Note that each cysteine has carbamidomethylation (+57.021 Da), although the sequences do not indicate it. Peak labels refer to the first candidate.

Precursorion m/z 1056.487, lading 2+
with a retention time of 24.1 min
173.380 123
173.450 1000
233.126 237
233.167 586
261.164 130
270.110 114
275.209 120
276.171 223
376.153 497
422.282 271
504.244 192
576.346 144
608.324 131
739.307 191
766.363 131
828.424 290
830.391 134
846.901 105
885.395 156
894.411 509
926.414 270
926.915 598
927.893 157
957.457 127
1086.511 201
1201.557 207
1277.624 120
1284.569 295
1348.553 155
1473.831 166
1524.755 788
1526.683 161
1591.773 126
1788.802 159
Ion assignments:
233.167: a2
261.164: b2
275.209: y2
376.153: PYD internal
422.282: y3
504.244: PYDK internal
828.424: y7
894.411: b7-NH3
926.414: y15++
957.457: y8
1086.511: y9
1201.557: y10
1284.569: b10
1348.553: y11
Proposed sequence: FIPYDKM[+15.9949]DEEGYGEFKK
Confidence in the match: almost certain, 99%
Elemental formula: C97H138N20O31S | Theoretical neutral mass: 2110.9558 Da | Intensity explained: 44% | Backbone bonds with an ion: 8 of 16 | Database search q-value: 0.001 | Organism: Fusobacterium nucleatum | Measured neutral mass: 2110.959 Da

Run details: Species of origin: Fusobacterium nucleatum subsp. nucleatum ATCC 23726. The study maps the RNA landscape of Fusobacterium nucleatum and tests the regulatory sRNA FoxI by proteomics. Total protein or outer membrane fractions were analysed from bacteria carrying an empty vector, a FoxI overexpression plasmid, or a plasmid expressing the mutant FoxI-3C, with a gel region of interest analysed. Experimental condition: strain: ATCC 23726. Protein cleavage by trypsin. Recorded with HCD fragmentation (instrument: Orbitrap Fusion).